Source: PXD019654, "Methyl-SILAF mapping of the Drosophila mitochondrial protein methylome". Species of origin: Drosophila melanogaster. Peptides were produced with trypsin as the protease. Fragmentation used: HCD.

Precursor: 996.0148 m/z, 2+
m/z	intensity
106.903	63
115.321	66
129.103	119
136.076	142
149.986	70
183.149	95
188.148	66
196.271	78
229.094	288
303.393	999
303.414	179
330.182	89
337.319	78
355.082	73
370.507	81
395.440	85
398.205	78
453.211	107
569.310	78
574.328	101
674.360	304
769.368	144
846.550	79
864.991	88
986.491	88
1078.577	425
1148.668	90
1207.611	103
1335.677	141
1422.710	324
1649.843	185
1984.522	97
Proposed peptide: NNIGAVSQEPVLFSC(cam)SIR [good, 90%]
Mods: carbamidomethylation on C15 | Chemical formula: C85H139N25O28S | Calculated mass: 1989.9942 Da | Mass error: +10.5 ppm | Intensity explained: 36% | Bond coverage: 7 of 17 | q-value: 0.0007 | Protein: LD18126p (EG:171D11.2, Q8SWW9) | Location: 521-538 | Protein's organism: Drosophila melanogaster | Observed mass: 1990.015 Da | Residues whose order the peaks leave open: G4-V6, P10-L12, F13-R18
Labelled peaks: 769.37 -> y6, 1078.58 -> y9, 1207.61 -> y10, 1335.68 -> y11, 1422.71 -> y12, 1649.84 -> y15, 229.09 -> b2, 569.31 -> b6, 453.21 -> b5-NH3